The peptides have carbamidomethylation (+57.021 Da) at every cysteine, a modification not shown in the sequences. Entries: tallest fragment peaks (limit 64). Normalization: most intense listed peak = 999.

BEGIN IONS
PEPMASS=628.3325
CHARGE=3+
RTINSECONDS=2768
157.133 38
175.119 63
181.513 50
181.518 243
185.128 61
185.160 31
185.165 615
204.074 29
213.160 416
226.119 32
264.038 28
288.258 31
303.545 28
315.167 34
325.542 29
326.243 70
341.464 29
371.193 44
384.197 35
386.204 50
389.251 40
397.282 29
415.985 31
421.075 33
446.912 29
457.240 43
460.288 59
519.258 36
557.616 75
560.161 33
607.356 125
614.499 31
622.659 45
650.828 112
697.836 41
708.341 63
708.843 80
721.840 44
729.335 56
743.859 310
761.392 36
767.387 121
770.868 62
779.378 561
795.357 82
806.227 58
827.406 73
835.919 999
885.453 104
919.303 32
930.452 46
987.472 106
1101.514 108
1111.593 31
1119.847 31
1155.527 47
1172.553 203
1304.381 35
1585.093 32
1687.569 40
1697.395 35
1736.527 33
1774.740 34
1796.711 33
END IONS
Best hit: LVIAADKANGYCFATLR
Assignment confidence: very high
Modified residues: only the fixed ones | Calculated monoisotopic mass: 1881.9771 Da | Precursor mass error: -0.8 ppm | Bond coverage: 15 of 16 | Protein: GPN-loop GTPase 2 (CHLRE_02g081200v5, A0A2K3E0J3) | Residues: 252-268 | Organism: Chlamydomonas reinhardtii | Neutral mass: 1881.976 Da | Residues whose order the peaks leave open: T15-L16
Labelled peaks:
y1 175.119
y3 389.251
y4 460.288
y5 607.356
y6 767.387
y6++ 384.197
y7 930.452
y8 987.472
y9 1101.514
y10 1172.553
y11++ 650.828
y12++ 708.341
y13++ 743.859
y14++ 779.378
y15++ 835.919
y15+++ 557.616
y16++ 885.453
b2 213.160
b3 326.243
b4 397.282
y10-NH3 1155.527
y14-NH3++ 770.868
y15-NH3++ 827.406
a2 185.165
prec-NH3+++ 622.659
IA-CO internal 157.133
IA internal 185.128
ADK internal 315.167
IAAD internal 371.193
AADK internal 386.204
y12++ isotope 708.843

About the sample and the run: This one is from Chlamydomonas reinhardtii. Sample details: strain: CC-4422 (dhc1b-3, mt+); genotype: dhc1b-3 temperature-sensitive dynein-2 heavy chain mutant; material: cilia; treatment: 34 °C for 10 hours, in situ DSSO cross-linking; medium: Tris-acetate-phosphate (TAP); extract: DSSO cross-linked peptides, size exclusion chromatography fraction; fraction: SEC C4. The sample was digested using trypsin. The experiment used Orbitrap Eclipse as its mass spectrometer.